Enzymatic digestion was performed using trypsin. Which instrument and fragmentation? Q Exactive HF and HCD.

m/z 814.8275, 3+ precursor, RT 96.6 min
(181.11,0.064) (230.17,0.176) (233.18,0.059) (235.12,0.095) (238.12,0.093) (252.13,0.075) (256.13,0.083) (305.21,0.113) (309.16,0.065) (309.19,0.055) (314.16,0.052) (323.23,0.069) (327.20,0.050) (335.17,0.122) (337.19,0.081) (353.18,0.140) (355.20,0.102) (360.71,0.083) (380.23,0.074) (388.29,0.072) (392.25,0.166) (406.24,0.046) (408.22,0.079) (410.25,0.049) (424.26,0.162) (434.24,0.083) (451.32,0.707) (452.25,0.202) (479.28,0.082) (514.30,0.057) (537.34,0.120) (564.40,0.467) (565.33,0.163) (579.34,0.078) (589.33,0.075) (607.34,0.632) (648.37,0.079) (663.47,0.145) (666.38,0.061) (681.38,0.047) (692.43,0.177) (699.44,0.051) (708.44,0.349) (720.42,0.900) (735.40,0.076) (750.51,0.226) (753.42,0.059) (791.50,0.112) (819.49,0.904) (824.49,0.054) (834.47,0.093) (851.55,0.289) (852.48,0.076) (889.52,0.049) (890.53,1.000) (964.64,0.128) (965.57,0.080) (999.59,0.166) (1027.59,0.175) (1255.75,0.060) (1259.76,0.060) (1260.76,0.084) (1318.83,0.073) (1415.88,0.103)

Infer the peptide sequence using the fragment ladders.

Precursor at m/z 814.8275 and 3+, hence neutral mass 2441.461 Da.

y fragments, read from the C-terminus, starting with one water and one proton (19.018):
y1 451.32: +432.30 = K(+304.21)
y2 564.40: +113.08 = L/I
y3 663.47: +99.07 = V
y4 750.51: +87.04 = S
y5 851.55: +101.04 = T
y6 964.64: +113.09 = L/I
y? 1318.83: +354.19 = an unread stretch
y? 1415.88: +97.05 = P
Delta (MH+ - last y): 1026.59 = an unread stretch

b-ion ladder, read starting at the N-terminus, from a single proton (1.007):
b1 392.25: +391.24 = S with the terminal +304.21
b2 479.28: +87.03 = S
b3 607.34: +128.06 = Q
b4 720.42: +113.08 = L/I
b5 819.49: +99.07 = V
b6 890.53: +71.04 = A
b7 1027.59: +137.06 = H

These singly charged ions give only part of the sequence: [TMTpro]-SSQLVAHP[354.19]LTSVLK[TMTpro]. L is written for L/I.

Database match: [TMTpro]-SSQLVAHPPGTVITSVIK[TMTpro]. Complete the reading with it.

The gap of 354.19 is PGTV, calculated 354.190.
Peptide mass: 2441.450 Da (calculated).

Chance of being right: 0.99
Annotation: 451.32 y1 +K[TMTpro] | 564.40 y2 +I | 663.47 y3 +V | 750.51 y4 +S | 851.55 y5 +T | 964.64 y6 +I | 1318.83 y10 | 1415.88 y11 +P | 708.44 y11^2+ | 392.25 b1 +[TMTpro]-S | 479.28 b2 +S | 607.34 b3 +Q | 720.42 b4 +L | 819.49 b5 +V | 890.53 b6 +A | 1027.59 b7 +H | 514.30 b7^2+ | 699.44 y11-18^2+ | 589.33 b3-18 | 681.38 b11-18^2+ | 579.34 a3 | 692.43 a4 | 791.50 a5 | 999.59 a7 | 235.12 int. HP | 238.12 int. PGT-18 | 252.13 int. PPG | 256.13 int. PGT | 353.18 int. PPGT | 355.20 int. PGTV | 452.25 int. PPGTV | 565.33 int. PPGTVI | 305.21 intact tag